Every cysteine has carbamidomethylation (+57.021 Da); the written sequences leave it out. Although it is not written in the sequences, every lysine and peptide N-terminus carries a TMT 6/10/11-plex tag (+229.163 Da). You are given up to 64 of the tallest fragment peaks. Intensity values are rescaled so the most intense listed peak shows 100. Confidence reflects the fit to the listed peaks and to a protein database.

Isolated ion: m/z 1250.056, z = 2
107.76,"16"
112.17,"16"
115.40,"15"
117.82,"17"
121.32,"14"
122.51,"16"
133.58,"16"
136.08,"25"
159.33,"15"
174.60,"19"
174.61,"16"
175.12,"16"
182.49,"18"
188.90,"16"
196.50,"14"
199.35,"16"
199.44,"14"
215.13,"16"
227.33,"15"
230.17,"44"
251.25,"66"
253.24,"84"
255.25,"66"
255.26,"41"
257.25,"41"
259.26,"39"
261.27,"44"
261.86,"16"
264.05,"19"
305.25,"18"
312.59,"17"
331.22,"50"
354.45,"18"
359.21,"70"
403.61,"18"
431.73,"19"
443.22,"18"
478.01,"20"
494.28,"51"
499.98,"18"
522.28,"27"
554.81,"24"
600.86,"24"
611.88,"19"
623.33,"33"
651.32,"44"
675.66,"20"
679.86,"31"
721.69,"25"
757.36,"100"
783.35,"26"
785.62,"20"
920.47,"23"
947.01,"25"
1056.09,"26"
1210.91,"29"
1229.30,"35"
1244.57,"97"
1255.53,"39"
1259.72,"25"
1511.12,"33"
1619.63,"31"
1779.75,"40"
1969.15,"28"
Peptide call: EYECSLEDALMGDTGGYFGR (good, 90%)
Bond coverage: 6 of 19
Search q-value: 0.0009
Protein match: Annexin (MGAL_10B044679, A0A8B6DAC4)
Protein positions: 118-137
Species: Mytilus galloprovincialis
Measured neutral mass: 2498.097 Da
Assigned peaks:
immonium Y	136.08
y1	175.12
tag ion	230.17
a1	331.22
b1	359.21
a2	494.28
b2	522.28
a3	623.33
b3	651.32
y7	757.36
y12	1244.57
b8	1255.53

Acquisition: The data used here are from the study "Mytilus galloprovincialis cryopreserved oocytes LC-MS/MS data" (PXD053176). The biological material was derived from Mytilus galloprovincialis. Sample details: material: oocytes; multiplexed conditions: seawater control, DMSO 1.5 M, ethylene glycol 1.5 M, each cryoprotectant with flash freezing or monitored slow freezing; fraction: 3. Enzyme: trypsin. The instrument used was LTQ Orbitrap Elite.